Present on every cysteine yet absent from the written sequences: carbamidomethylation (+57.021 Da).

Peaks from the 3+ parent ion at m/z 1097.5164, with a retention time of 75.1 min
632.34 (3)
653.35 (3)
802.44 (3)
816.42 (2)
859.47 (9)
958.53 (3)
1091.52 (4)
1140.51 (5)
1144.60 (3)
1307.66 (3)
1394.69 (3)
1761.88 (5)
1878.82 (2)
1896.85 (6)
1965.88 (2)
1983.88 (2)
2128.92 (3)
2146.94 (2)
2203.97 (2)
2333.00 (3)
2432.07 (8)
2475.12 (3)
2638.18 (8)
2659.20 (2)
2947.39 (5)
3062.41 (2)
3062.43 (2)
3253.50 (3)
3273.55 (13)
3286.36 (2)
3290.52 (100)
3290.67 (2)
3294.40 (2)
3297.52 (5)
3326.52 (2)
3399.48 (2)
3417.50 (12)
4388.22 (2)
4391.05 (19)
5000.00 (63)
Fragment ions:
632.34 → y5
802.44 → y7
859.47 → y8
958.53 → y9
1144.60 → y11
1307.66 → y12
1394.69 → y13
1761.88 → y17
2475.12 → y23
2638.18 → y24
2947.39 → y27
3062.41 → y28
653.35 → b6
816.42 → b7
1896.85 → b17
1983.88 → b18
2146.94 → b19
2203.97 → b20
2333.00 → b21
2432.07 → b22
2659.20 → b25
1878.82 → b17-H2O
1965.88 → b18-H2O
2128.92 → b19-H2O
1091.52 → precursor-H2O+++
3290.52 → precursor
Proposed peptide: EVDPLVYNMSHEDPGNVSYGEVGGLSEQIR
Assignment confidence: 90%
Formula: C141H216N38O51S | Intensity explained: 59% | Bond coverage: 13 of 29 | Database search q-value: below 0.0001

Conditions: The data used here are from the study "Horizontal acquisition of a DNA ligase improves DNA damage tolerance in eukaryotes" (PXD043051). Sample origin: Adineta vaga. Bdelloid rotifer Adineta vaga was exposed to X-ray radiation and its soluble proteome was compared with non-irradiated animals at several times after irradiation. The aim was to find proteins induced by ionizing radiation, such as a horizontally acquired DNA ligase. Peptides were produced with trypsin as the protease. For these measurements the instrument was timsTOF Pro.